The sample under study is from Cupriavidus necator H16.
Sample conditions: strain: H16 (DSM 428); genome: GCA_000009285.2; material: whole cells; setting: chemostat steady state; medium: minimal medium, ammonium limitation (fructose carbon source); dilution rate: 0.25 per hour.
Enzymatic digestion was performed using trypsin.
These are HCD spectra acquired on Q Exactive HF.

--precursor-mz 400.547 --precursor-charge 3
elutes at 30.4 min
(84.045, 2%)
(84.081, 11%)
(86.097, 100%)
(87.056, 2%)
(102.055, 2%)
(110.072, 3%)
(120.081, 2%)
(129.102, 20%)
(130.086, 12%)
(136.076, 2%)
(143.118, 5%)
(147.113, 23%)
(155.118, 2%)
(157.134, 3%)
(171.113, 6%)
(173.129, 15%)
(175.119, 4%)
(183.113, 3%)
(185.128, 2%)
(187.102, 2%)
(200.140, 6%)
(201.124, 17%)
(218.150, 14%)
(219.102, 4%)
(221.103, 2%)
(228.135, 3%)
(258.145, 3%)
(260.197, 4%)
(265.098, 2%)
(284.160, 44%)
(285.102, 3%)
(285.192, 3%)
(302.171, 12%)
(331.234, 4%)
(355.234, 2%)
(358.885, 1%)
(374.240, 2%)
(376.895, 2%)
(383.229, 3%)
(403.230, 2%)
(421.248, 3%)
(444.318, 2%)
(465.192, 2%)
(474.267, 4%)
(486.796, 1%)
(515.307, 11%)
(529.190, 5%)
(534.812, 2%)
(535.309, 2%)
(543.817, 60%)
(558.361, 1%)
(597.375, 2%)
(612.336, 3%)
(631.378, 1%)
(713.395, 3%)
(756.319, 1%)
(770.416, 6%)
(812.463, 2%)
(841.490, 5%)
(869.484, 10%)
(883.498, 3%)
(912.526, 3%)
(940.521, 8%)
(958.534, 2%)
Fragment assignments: y1 at 147.113 | y2 at 260.197 | y3 at 331.234 | y4 at 444.318 | y5 at 558.361 | b2 at 285.102 | b4 at 529.190 | b4(2+) at 265.098 | b6 at 756.319 | y1-H2O at 129.102 | y1-NH3 at 130.086 | b2-CH4SO at 221.103 | b4-CH4SO at 465.192 | K-NH3 immonium at 84.081 | L/I immonium at 86.097 | N immonium at 87.056 | H immonium at 110.072
Suggested sequence: M(+15.99)HPM(+15.99)LNIAIK
Est. probability: 99%
Chemical formula: C52H90N14O14S2 | Calculated mass: 1198.6202 Da | Bond coverage: 7 of 9 | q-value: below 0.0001 | From protein: Inositol-1-monophosphatase (suhB, Q0KCB6) | Taxon: Cupriavidus necator | Order not fixed by the main ion series: M1-H2, P3-M4